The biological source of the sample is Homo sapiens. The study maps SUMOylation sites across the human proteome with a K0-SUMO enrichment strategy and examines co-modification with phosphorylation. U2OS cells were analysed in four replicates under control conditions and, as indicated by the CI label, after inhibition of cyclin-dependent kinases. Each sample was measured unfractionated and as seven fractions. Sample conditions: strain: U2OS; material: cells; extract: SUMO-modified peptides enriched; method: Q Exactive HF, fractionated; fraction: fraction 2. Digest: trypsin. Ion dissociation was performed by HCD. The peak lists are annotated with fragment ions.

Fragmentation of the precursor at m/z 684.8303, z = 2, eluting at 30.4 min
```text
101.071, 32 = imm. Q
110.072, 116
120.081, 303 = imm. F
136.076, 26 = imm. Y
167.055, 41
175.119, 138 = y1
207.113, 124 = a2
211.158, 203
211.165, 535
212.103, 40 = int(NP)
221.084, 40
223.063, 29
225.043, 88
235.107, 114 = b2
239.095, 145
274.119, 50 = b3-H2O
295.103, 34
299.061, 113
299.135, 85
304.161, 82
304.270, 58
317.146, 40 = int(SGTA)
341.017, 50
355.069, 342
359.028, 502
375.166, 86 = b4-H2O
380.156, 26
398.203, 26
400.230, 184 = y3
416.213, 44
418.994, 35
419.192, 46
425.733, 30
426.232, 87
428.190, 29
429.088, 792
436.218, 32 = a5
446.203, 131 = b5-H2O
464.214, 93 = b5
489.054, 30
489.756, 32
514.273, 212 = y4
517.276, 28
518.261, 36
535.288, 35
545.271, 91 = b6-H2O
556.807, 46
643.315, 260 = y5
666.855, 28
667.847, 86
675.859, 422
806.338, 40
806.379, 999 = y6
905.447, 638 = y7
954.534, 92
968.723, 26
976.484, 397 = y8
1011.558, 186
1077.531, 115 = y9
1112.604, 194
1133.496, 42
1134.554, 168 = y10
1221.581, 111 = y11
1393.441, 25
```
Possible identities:
#1 FSGTAVYENPQR (very high, 99%)
PTMs: none | Chemical formula: C60H89N17O20 | Calculated mass: 1367.6470 Da | Precursor mass error: -0.7 ppm | Bonds covered: 10 of 11 | Protein: Zinc finger protein 518A (ZNF518A, Q6AHZ1) | Residues: 654-665